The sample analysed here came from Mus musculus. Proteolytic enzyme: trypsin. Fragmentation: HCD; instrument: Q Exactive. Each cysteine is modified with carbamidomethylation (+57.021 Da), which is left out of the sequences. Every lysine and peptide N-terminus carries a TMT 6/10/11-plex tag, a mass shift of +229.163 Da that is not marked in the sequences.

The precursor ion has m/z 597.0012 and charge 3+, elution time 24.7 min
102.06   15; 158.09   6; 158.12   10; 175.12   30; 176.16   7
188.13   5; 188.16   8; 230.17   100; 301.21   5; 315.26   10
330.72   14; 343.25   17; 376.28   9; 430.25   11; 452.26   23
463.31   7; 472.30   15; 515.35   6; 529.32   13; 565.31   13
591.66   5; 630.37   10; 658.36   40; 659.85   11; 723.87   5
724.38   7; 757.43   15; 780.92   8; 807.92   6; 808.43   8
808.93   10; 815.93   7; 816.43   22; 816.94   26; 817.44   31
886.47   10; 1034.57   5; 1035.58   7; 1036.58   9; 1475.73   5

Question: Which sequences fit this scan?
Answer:
- LEGEVENEQKR, probability 0.99

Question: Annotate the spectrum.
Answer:
- intact tag, 230.17
- b4, 658.36
- y1, 175.12
- y5 2+, 452.26
- b1, 343.25
- b2, 472.30
- b5, 757.43
- immonium E, 102.06
- y3 2+, 330.72
- b3, 529.32
- a1, 315.26
- a4, 630.37
- b6, 886.47
- y10 2+ isotope, 724.38
- y2-NH3, 515.35
- y1-NH3, 158.09
- y10 2+, 723.87

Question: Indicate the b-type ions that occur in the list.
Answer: b1, b2, b3, b4, b5 and b6.

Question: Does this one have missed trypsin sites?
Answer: missed=1; after K10.

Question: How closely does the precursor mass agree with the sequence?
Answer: The theoretical m/z is 597.0001, which gives an error of +1.9 ppm.